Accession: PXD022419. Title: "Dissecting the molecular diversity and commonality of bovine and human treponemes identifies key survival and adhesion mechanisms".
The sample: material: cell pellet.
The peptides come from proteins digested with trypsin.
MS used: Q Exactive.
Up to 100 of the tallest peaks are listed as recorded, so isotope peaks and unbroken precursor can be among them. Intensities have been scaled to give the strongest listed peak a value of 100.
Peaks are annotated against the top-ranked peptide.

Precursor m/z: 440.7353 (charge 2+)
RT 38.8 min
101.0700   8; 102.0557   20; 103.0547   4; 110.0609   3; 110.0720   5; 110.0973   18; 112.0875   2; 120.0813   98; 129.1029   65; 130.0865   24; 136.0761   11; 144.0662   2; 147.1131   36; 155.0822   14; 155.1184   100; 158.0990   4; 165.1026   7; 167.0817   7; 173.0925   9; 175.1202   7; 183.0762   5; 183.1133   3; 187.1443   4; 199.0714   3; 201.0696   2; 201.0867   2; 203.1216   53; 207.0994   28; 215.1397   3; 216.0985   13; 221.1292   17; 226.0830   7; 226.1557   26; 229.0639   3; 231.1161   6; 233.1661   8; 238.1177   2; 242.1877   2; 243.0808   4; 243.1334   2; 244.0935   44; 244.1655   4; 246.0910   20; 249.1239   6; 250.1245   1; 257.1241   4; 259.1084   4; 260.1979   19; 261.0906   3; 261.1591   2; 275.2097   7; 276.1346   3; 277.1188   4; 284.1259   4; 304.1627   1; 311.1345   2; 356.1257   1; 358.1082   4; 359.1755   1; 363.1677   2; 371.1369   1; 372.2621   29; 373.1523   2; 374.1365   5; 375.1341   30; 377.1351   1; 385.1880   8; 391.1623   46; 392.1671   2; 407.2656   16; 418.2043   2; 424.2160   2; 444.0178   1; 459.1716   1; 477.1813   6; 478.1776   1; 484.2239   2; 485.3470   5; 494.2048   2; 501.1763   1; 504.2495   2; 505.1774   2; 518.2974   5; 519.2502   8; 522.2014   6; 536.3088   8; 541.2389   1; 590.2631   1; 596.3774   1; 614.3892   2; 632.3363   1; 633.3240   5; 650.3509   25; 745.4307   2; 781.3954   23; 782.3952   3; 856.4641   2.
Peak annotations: y1 +K (147.1131) | y2 +L (260.1979) | y3 +F (407.2656) | y4 +E (536.3088) | y5 +N (650.3509) | y6 +M (781.3954) | b2 +VM (231.1161) | y1-H2O (129.1029) | y1-NH3 (130.0865) | y2-H2O (242.1877) | y4-H2O (518.2974) | y5-H2O (632.3363) | y5-NH3 (633.3240) | a2 (203.1216) | int NEF-H2O (373.1523) | int MNE (375.1341) | int NEF (391.1623) | int NEFL (504.2495) | int MNEF (522.2014) | imm E (102.0557) | imm F (120.0813) | int NEF M+1 (392.1671) | y6 M+1 (782.3952)
Interpretation: VMNEFLK [high, 99%]
Theoretical neutral mass: 879.4524 Da
Share of listed intensity explained: 48%
Bond coverage: 6 of 6
Stretches of unproven order: none
Another precursor seems to contribute: EATFQMELPKK (3+), giving b2 (201.0867) | y2 (275.2097) | y3 (372.2621) | y4 (485.3470) | y5 (614.3892) | y6 (745.4307)